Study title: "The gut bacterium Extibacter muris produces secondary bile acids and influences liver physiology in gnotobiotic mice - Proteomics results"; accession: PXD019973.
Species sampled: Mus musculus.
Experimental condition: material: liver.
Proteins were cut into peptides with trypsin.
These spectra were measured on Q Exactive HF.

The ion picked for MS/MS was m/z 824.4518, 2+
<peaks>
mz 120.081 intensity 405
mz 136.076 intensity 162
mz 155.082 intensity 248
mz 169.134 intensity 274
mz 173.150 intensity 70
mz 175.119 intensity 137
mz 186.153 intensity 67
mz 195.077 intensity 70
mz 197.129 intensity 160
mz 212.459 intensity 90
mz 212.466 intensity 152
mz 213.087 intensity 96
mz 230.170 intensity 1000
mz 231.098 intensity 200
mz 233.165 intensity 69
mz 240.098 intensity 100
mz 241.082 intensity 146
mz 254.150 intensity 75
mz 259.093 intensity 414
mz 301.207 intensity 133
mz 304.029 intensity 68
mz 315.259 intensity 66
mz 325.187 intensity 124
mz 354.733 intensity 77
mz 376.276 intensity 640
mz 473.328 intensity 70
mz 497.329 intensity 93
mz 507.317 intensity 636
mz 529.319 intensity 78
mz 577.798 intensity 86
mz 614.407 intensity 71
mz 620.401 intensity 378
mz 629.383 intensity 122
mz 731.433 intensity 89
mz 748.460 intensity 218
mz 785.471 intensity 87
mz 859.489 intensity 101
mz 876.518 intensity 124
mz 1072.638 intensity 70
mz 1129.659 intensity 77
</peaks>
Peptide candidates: {"EEIFGPVQQIMK(tmt)": 0.99}
Mods: a TMT 6/10/11-plex tag on K12; Chemical formula: C72[13C]4H123N16[15N]O21S; Theoretical neutral mass: 1646.8905 Da; Precursor mass error: -0.9 ppm; Share of listed intensity explained: 73%; Bond coverage: 8 of 11; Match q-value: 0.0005; Observed mass: 1646.889 Da
Matched peaks: [(230.170, "whole tag"), (376.276, "y1"), (507.317, "y2"), (259.093, "b2"), (120.081, "Imm-F"), (620.401, "y3"), (169.134, "int PV-CO"), (155.082, "int GP"), (748.460, "y4"), (231.098, "a2"), (197.129, "int PV"), (241.082, "b2-H2O"), (325.187, "int PVQ"), (876.518, "y5"), (859.489, "y5-NH3"), (731.433, "y4-NH3"), (1129.659, "y8"), (254.150, "int GPV"), (1072.638, "y7")]